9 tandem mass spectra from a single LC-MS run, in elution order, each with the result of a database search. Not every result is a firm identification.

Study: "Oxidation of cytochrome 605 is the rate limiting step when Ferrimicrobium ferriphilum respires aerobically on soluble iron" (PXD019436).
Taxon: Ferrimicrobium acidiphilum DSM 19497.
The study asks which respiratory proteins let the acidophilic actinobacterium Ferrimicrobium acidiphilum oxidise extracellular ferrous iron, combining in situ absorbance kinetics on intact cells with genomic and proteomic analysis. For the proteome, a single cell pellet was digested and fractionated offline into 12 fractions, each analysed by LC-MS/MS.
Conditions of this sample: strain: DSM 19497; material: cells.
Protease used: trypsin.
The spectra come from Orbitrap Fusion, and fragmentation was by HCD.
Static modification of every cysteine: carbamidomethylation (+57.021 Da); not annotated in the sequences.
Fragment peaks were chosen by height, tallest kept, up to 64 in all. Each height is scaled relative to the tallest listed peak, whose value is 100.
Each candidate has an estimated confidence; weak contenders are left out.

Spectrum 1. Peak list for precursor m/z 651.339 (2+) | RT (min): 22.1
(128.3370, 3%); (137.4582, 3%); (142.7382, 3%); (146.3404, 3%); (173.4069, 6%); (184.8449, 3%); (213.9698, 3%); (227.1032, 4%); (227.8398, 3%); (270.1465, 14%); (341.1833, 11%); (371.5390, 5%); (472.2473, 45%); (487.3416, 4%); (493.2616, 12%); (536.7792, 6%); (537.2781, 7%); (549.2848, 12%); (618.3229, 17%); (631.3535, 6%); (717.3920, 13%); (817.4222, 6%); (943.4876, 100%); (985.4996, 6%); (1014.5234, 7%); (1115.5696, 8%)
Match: VSTAPEVGVDATR, probability 90%
Elemental formula: C54H92N16O21 | Bond coverage: 5 of 12 | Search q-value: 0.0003 | Source protein: Probable cytosol aminopeptidase (pepA, A0A0D8FY16) | Species: Ferrimicrobium acidiphilum
Peak assignments: 227.1032 -> int PE, 270.1465 -> b3-H2O, 341.1833 -> b4-H2O, 472.2473 -> y9++, 549.2848 -> y11-H2O++, 618.3229 -> y6, 717.3920 -> y7, 943.4876 -> y9, 1014.5234 -> y10, 1115.5696 -> y11

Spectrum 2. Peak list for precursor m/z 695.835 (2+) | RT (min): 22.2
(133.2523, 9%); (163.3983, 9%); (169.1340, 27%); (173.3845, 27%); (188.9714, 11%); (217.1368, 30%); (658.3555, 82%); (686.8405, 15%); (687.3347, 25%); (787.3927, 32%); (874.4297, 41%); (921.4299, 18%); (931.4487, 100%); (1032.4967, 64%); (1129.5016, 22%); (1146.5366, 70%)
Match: LMNTGSEPVASER, probability 99%
Elemental formula: C56H95N17O22S | Bond coverage: 6 of 12 | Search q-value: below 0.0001 | Source protein: Glycerol kinase (glpK2, A0A0D8FQZ6) | Species: Ferrimicrobium acidiphilum
Peak assignments: 217.1368 -> a2, 658.3555 -> y6, 686.8405 -> p-H2O++, 687.3347 -> p-NH3++, 787.3927 -> y7, 874.4297 -> y8, 931.4487 -> y9, 1032.4967 -> y10, 1129.5016 -> y11-NH3, 1146.5366 -> y11

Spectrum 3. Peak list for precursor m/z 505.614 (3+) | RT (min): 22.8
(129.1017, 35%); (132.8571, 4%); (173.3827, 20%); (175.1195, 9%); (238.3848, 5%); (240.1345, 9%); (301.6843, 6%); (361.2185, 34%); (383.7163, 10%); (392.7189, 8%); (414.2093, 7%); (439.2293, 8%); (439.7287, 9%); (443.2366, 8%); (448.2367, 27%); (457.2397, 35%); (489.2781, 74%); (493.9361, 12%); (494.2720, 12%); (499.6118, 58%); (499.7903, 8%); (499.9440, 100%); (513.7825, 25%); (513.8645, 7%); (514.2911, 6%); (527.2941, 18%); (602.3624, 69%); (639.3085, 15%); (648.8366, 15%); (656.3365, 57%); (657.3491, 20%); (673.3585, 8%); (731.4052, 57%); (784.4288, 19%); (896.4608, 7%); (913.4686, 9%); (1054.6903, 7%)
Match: Q(deam)RQLEKEIQSVR, probability 55% or QRQ(deam)LEKEIQSVR, probability 45%
Source protein: DNA-directed RNA polymerase subunit beta' (rpoC, A0A0D8FX28) | Species: Ferrimicrobium acidiphilum
Peak assignments, taking the likeliest candidate: 175.1195 -> y1, 301.6843 -> y5++, 361.2185 -> y3, 383.7163 -> b6-H2O++, 392.7189 -> b6++, 414.2093 -> b3, 448.2367 -> b7-H2O++, 457.2397 -> b7++, 489.2781 -> y4, 499.6118 -> p-H2O+++, 499.9440 -> p-NH3+++, 513.7825 -> b8++, 527.2941 -> b4, 602.3624 -> y5, 639.3085 -> b5-NH3, 656.3365 -> b5, 731.4052 -> y6, 784.4288 -> b6, 913.4686 -> b7

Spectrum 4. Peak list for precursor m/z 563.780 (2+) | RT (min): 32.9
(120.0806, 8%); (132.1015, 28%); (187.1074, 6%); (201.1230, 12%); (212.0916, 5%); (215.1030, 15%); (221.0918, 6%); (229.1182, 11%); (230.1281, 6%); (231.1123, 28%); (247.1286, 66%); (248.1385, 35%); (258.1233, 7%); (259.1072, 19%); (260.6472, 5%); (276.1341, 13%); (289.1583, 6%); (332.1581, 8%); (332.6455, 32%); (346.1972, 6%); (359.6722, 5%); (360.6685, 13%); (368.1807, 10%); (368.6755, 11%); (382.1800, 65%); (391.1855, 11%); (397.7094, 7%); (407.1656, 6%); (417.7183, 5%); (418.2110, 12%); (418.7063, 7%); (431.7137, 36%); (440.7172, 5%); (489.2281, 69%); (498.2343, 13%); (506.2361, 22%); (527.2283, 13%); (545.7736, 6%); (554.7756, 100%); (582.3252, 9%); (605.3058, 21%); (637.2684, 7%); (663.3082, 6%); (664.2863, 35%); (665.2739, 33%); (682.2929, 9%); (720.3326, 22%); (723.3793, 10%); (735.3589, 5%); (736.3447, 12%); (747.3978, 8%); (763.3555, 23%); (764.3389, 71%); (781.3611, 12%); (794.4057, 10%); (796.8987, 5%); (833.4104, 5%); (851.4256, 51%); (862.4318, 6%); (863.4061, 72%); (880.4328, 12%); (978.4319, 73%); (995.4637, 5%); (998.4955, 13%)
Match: QFGPDHVVDL, probability 99%
Elemental formula: C51H75N13O16 | Bond coverage: 8 of 9 | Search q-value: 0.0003 | Source protein: Leucine-binding protein domain-containing protein (FEAC_21700, A0A0D8FSZ8) | Species: Ferrimicrobium acidiphilum
Peak assignments: 120.0806 -> imm(F), 132.1015 -> y1, 187.1074 -> int VD-CO, 215.1030 -> int VD, 229.1182 -> y2-H2O, 247.1286 -> y2, 248.1385 -> a2, 258.1233 -> b2-H2O, 259.1072 -> b2-NH3, 276.1341 -> b2, 332.6455 -> b6-H2O++, 346.1972 -> y3, 382.1800 -> b7-H2O++, 391.1855 -> b7++, 397.7094 -> y7++, 407.1656 -> int GPDH, 431.7137 -> b8-H2O++, 440.7172 -> b8++, 489.2281 -> b9-H2O++, 498.2343 -> b9++, 527.2283 -> b5-H2O, 554.7756 -> p-H2O++, 582.3252 -> y5, 663.3082 -> int PDHVVD, 664.2863 -> b6-H2O, 665.2739 -> b6-NH3, 682.2929 -> b6, 763.3555 -> b7-H2O, 764.3389 -> b7-NH3, 781.3611 -> b7, 794.4057 -> y7, 833.4104 -> y8-H2O, 851.4256 -> y8, 863.4061 -> b8-NH3, 880.4328 -> b8, 978.4319 -> b9-NH3, 995.4637 -> b9, 998.4955 -> y9

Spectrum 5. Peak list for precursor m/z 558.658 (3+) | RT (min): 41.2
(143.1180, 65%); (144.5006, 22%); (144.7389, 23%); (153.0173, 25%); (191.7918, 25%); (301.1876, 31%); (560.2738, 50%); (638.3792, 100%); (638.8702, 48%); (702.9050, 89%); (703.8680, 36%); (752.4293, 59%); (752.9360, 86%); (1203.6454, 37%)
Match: GIVELLNLHGVDLPGK, probability 90%
Elemental formula: C76H128N20O22 | Bond coverage: 4 of 15 | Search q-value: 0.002 | Source protein: Bifunctional protein FolD (folD, A0A0D8FVW3) | Species: Ferrimicrobium acidiphilum
Peak assignments: 143.1180 -> a2, 301.1876 -> y3, 638.3792 -> y12++, 702.9050 -> y13++, 752.4293 -> y14++, 752.9360 -> y14++ M+1

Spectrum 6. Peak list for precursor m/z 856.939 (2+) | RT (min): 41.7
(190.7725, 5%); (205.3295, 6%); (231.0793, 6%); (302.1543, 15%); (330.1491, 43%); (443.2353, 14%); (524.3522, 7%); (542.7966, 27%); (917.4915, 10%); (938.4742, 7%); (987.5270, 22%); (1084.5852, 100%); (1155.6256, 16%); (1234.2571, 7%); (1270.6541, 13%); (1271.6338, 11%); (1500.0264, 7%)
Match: (fo)-MAVLDAPPGMSVQQIK, probability 40%
Peak assignments: 231.0793 -> b2, 302.1543 -> a3, 330.1491 -> b3, 443.2353 -> b4, 542.7966 -> y10++, 987.5270 -> y9, 1084.5852 -> y10, 1155.6256 -> y11, 1270.6541 -> y12

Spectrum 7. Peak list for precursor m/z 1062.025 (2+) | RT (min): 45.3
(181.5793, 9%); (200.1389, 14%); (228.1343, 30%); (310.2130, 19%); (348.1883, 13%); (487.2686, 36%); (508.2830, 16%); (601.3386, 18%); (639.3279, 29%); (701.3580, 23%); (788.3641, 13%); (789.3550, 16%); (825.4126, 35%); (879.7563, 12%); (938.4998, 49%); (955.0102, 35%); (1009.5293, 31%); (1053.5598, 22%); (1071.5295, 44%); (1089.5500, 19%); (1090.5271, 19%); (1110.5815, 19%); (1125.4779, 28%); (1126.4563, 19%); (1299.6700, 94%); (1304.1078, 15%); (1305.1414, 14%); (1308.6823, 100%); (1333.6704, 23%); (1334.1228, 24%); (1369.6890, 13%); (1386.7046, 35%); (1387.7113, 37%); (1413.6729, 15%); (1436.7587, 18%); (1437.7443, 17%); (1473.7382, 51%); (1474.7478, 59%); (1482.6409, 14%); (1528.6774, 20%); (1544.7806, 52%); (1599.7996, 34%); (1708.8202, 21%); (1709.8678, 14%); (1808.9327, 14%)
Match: NLSTYASSPIW(ox)SVVDGPWK, probability 35%
Peak assignments: 200.1389 -> a2, 228.1343 -> b2, 487.2686 -> y4, 701.3580 -> y6, 1071.5295 -> y9-H2O, 1089.5500 -> y9, 1299.6700 -> y11, 1369.6890 -> y12-NH3, 1386.7046 -> y12, 1387.7113 -> y12 M+1, 1473.7382 -> y13, 1474.7478 -> y13 M+1, 1544.7806 -> y14

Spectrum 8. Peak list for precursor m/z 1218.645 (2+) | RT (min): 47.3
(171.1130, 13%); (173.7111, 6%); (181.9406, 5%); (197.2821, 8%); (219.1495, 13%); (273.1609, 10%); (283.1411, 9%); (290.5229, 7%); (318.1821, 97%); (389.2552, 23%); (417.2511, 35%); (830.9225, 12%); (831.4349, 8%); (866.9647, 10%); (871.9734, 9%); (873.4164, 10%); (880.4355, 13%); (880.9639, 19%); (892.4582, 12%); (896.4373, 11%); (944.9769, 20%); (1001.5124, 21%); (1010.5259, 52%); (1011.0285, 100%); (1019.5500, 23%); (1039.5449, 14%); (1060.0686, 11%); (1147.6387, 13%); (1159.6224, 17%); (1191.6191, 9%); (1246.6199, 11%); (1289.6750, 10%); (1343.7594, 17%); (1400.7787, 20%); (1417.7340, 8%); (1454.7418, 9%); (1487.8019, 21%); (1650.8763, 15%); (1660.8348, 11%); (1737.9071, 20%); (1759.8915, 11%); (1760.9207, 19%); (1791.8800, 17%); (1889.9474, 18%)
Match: AVFVPNASYSGPVKPSLSQFVEL, probability 90%
Elemental formula: C114H174N26O33 | Bond coverage: 10 of 22 | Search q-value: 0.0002 | Source protein: Periplasmic oligopeptide-binding protein (oppA, A0A0D8FXN5) | Species: Ferrimicrobium acidiphilum
Peak assignments: 171.1130 -> b2, 283.1411 -> int PNA, 318.1821 -> b3, 389.2552 -> a4, 417.2511 -> b4, 1010.5259 -> y19++, 1011.0285 -> y19++ M+1, 1019.5500 -> y9, 1060.0686 -> y20++, 1147.6387 -> y10, 1343.7594 -> y12, 1400.7787 -> y13, 1487.8019 -> y14, 1650.8763 -> y15, 1737.9071 -> y16

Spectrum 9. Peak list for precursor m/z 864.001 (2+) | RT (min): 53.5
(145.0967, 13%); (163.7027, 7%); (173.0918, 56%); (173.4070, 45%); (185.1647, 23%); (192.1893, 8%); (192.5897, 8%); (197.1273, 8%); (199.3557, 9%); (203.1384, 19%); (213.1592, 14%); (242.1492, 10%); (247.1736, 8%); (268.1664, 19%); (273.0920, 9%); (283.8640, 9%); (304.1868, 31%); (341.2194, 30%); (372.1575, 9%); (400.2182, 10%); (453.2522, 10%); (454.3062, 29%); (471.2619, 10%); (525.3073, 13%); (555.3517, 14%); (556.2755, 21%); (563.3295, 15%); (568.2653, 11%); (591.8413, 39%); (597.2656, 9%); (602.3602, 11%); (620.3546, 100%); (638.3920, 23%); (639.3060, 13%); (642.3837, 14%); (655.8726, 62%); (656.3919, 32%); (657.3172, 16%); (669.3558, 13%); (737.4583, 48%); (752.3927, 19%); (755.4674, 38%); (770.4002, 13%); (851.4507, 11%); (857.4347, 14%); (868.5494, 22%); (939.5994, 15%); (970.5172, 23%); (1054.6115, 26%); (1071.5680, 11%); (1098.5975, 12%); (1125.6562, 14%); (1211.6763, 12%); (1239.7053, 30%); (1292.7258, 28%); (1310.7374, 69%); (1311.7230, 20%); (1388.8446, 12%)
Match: LVGAITTVLADAGGAITAL, probability 99%
Elemental formula: C77H135N19O25 | Bond coverage: 14 of 18 | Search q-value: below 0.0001 | Source protein: NAD-dependent malic enzyme (FEAC_08740, A0A0D8FVY8) | Species: Ferrimicrobium acidiphilum
Peak assignments: 145.0967 -> int TA-CO, 173.0918 -> int TA, 185.1647 -> a2, 203.1384 -> y2, 213.1592 -> b2, 242.1492 -> int GAI, 304.1868 -> y3, 341.2194 -> b4, 454.3062 -> b5, 555.3517 -> b6, 602.3602 -> y7, 638.3920 -> b7-H2O, 656.3919 -> b7, 737.4583 -> b8-H2O, 755.4674 -> b8, 770.4002 -> y9-H2O, 868.5494 -> b9, 939.5994 -> b10, 1054.6115 -> b11, 1125.6562 -> b12, 1239.7053 -> b14, 1292.7258 -> b15-H2O, 1310.7374 -> b15